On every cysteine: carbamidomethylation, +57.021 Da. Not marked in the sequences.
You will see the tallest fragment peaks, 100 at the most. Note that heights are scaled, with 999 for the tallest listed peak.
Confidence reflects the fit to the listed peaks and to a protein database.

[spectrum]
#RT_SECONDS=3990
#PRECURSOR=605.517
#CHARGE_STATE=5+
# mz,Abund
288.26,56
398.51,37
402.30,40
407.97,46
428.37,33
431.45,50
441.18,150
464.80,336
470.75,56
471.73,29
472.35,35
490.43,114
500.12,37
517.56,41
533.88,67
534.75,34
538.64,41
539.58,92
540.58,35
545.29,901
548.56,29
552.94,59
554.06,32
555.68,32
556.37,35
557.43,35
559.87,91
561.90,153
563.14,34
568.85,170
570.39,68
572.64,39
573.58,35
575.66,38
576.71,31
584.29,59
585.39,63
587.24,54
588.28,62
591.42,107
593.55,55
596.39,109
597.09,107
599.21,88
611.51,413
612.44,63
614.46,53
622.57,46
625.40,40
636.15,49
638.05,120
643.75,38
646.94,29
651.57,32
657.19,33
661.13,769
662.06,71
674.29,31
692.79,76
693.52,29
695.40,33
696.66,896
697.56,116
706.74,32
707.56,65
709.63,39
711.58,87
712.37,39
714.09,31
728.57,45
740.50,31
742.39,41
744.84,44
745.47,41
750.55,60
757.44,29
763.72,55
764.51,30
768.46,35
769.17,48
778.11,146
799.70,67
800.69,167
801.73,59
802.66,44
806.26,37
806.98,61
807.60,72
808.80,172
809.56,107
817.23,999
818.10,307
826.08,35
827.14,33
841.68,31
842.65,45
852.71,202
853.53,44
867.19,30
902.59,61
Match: AHLAEHPHTGAVVAPNFGIGAVLMMHFAK
Confidence: 90%
Runners-up: none
Modified residues: none
Formula: C138H211N39O34S2
Calculated mass: 3022.5422 Da
Explained intensity: 49%
Bond coverage: 6 of 28
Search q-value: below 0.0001
Source protein: 4-hydroxy-tetrahydrodipicolinate reductase (dapB, U1EUW9)
Position in protein: 88-116
Organism: Cutibacterium granulosum
Stretches of unproven order: A1-A11, P15-N16, G18-K29
Assigned peaks: 464.80 is b14+++, 545.29 is y15+++, 561.90 is b11++, 568.85 is y16+++, 611.51 is b12++, 638.05 is y12++, 661.13 is b13++, 696.66 is b14++, 711.58 is y13++, 817.23 is y15++, 852.71 is y16++

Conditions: Sample organism: Cutibacterium granulosum DSM 20700. Protease used: trypsin. Run on Orbitrap Fusion Lumos, fragmented with CID. Low-resolution MS/MS; allow 0.5 m/z on fragment masses.